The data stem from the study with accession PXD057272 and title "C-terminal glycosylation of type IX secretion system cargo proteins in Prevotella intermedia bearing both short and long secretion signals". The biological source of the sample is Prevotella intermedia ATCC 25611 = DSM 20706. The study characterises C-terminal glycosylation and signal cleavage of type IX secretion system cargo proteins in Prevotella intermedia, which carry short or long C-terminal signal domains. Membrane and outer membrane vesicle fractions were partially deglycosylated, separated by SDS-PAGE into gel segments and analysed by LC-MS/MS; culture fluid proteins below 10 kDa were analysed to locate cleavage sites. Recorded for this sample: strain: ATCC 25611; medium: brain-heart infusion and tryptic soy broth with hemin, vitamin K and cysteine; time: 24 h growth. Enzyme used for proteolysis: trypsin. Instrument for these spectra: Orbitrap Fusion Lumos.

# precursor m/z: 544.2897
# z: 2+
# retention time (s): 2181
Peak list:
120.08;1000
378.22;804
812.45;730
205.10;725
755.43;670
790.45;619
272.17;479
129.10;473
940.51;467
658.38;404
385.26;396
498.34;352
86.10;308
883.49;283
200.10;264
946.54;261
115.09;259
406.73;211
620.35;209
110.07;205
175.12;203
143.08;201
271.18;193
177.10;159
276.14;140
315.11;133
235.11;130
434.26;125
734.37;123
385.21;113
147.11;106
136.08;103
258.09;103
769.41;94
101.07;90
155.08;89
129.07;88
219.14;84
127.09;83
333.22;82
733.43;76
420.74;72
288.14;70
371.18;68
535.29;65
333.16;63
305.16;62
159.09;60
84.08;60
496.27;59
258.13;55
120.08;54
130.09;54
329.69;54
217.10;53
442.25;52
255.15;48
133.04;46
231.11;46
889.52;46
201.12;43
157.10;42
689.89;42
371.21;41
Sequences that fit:
- FGAGPC(cam)ILPR [0.99]
Molecular formula: C49H78N14O12S
Calculated mass: 1086.5644 Da
Mass error: +0.4 ppm
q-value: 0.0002
Protein match: Phosphoserine aminotransferase (serC, A0A2D3L5L3)
Order not fixed by the main ion series: none
Annotation:
- 120.08: imm(F)
- 378.22: y6(2+)
- 812.45: y7
- 205.10: b2
- 755.43: y6
- 272.17: y2
- 940.51: y9
- 658.38: y5
- 385.26: y3
- 498.34: y4
- 86.10: imm(L/I)
- 883.49: y8
- 406.73: y7(2+)
- 175.12: y1
- 177.10: a2
- 276.14: b3
- 315.11: internal GPC(cam)
- 258.09: internal PC(cam)
- 101.07: internal GA-CO
- 155.08: internal GP
- 129.07: internal GA
- 127.09: internal GP-CO
- 371.18: internal PC(cam)I
- 535.29: precursor-H2O(2+)
- 333.16: b4
- 305.16: a4
- 258.13: b3-H2O
- 329.69: y5(2+)
- 442.25: y8(2+)
- 255.15: y2-NH3
- 133.04: imm(C(cam))